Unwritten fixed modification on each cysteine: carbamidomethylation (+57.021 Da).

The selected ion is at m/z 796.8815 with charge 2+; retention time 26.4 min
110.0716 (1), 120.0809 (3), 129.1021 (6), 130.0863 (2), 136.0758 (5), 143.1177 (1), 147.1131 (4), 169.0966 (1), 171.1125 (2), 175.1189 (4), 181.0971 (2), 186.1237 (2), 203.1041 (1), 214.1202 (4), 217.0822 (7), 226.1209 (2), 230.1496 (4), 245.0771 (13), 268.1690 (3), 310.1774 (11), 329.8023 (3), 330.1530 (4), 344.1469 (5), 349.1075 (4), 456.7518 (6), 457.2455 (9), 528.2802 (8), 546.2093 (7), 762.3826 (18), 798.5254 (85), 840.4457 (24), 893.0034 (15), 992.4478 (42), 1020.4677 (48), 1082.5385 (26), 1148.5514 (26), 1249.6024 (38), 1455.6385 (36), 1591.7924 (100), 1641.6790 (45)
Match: DEVTKEEYAAFYK (prob. 99%)
Chemical formula: C73H105N15O25
Theoretical neutral mass: 1591.7406 Da
Share of listed intensity explained: 32%
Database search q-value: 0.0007
Protein match: Histidine kinase/HSP90-like ATPase domain-containing protein (CHLRE_09g386750v5, A8J1U1)
Organism: Chlamydomonas reinhardtii
Annotation:
110.0716 1 unknown
120.0809 3 F immonium
129.1021 6 y1-H2O
130.0863 2 y1-NH3
136.0758 5 Y immonium
143.1177 1 unknown
147.1131 4 y1
169.0966 1 unknown
171.1125 2 unknown
175.1189 4 unknown
181.0971 2 unknown
186.1237 2 unknown
203.1041 1 unknown
214.1202 4 unknown
217.0822 7 a2
226.1209 2 unknown
230.1496 4 unknown
245.0771 13 b2
268.1690 3 unknown
310.1774 11 y2
329.8023 3 unknown
330.1530 4 unknown
344.1469 5 b3
349.1075 4 unknown
456.7518 6 unknown
457.2455 9 y3
528.2802 8 y4
546.2093 7 unknown
762.3826 18 y6
798.5254 85 unknown
840.4457 24 unknown
893.0034 15 unknown
992.4478 42 unknown
1020.4677 48 y8
1082.5385 26 unknown
1148.5514 26 y9
1249.6024 38 y10
1455.6385 36 unknown
1591.7924 100 unknown
1641.6790 45 unknown

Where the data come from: This one is from Chlamydomonas reinhardtii. Protein digestion was performed with trypsin. Instrument for these spectra: Q Exactive HF.